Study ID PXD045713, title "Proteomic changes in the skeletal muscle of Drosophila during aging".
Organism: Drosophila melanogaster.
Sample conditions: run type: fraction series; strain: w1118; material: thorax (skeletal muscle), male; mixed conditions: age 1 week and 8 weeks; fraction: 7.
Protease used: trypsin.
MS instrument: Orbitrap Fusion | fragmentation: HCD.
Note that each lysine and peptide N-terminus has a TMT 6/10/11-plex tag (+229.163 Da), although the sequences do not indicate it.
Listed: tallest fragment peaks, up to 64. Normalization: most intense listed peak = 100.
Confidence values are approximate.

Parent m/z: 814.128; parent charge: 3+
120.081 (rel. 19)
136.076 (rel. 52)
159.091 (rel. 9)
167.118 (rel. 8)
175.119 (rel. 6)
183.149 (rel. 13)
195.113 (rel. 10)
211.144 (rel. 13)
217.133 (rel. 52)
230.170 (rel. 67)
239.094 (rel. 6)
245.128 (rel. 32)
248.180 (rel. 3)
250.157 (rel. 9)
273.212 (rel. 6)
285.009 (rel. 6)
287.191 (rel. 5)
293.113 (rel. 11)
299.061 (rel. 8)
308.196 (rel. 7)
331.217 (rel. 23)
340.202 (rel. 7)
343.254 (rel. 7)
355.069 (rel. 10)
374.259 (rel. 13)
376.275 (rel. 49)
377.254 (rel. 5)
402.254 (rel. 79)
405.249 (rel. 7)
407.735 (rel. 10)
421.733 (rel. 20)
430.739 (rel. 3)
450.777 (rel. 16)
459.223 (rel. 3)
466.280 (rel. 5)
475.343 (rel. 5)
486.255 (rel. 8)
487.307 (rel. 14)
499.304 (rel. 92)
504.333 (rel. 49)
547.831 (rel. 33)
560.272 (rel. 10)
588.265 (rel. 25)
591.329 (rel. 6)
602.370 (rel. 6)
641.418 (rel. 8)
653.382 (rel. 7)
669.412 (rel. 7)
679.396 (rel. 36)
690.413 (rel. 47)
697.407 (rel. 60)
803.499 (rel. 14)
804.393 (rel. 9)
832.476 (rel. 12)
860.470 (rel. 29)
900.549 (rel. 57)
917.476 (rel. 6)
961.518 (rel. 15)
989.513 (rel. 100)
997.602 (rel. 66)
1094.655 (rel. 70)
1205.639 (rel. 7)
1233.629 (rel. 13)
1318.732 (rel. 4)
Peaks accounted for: 120.08 = imm(F), 136.08 = imm(Y), 159.09 = imm(W), 167.12 = internal PP-CO, 183.15 = internal LP-CO, 195.11 = internal PP, 211.14 = internal LP, 217.13 = internal PF-CO, 230.17 = whole tag, 245.13 = internal PF, 293.11 = internal YE, 308.20 = internal LPP, 331.22 = b1, 374.26 = a2, 376.28 = y1, 402.25 = b2, 405.25 = internal LPPP, 450.78 = y5²⁺, 459.22 = internal PPTY, 487.31 = y2-NH3, 499.30 = b3, 504.33 = y2, 547.83 = y7²⁺, 588.27 = internal PPTYE, 591.33 = internal PPPLW, 669.41 = a5, 679.40 = b5-H2O, 690.41 = y3, 697.41 = b5, 803.50 = y4, 832.48 = a6, 860.47 = b6, 900.55 = y5, 961.52 = a7, 989.51 = b7, 997.60 = y6, 1094.66 = y7, 1205.64 = a9, 1233.63 = b9
Plausible peptides: {"TAPPTYEPFLPPPLWQK": "99%"}
Modified residues: only the fixed ones
Elemental formula: C114[13C]8H180N22[15N]2O28
Calculated monoisotopic mass: 2439.3608 Da
Intensity explained: 87%
Protein match: RH40246p (Dmel\CG5612, Q8SXF2)
Species: Drosophila melanogaster